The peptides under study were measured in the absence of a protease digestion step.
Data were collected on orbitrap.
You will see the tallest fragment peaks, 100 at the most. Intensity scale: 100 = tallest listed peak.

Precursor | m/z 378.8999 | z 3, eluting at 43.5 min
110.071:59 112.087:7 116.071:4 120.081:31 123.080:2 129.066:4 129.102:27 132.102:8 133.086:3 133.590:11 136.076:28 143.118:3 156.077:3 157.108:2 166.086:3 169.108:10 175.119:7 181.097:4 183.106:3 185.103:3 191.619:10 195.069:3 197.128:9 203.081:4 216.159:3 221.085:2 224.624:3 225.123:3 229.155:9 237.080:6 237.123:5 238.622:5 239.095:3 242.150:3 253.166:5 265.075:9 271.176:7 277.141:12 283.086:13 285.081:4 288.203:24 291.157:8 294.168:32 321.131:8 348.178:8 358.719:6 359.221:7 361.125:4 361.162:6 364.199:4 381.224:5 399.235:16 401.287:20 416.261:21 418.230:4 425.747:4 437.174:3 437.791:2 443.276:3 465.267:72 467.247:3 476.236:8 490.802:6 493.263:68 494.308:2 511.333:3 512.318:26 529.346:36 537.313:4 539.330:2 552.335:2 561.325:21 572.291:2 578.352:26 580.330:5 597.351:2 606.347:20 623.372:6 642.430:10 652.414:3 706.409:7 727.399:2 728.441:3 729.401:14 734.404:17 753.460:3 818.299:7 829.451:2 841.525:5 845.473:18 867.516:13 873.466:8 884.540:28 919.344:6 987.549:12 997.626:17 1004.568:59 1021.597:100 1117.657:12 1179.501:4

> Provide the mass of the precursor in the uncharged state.
1133.678 Da, i.e. (m/z − 1.00728) × 3.

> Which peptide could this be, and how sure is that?
HRAQLQIRI, confident

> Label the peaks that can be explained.
132.102 y(1) | 288.203 y(2) | 401.287 y(3) | 529.346 y(4) | 642.430 y(5) | 841.525 y(7) | 997.626 y(8) | 294.168 b(2) | 183.106 b(3)²⁺ | 493.263 b(4) | 606.347 b(5) | 734.404 b(6) | 271.176 y(2)-NH3 | 511.333 y(4)-H2O | 512.318 y(4)-NH3 | 753.460 y(6)-NH3 | 490.802 y(8)-NH3²⁺ | 277.141 b(2)-NH3 | 348.178 b(3)-NH3 | 476.236 b(4)-NH3 | 238.622 b(4)-NH3²⁺ | 465.267 a(4) | 578.352 a(5) | 706.409 a(6) | 110.071 immonium H | 112.087 immonium R-NH3

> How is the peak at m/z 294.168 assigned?
m/z 294.168 is due to b(2), that is, the first 2 residues (HR), charge 1+.

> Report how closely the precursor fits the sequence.
From the calculated m/z, 378.9000, an error of -0.3 ppm follows.

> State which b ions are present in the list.
b2, b3, b4, b5 and b6.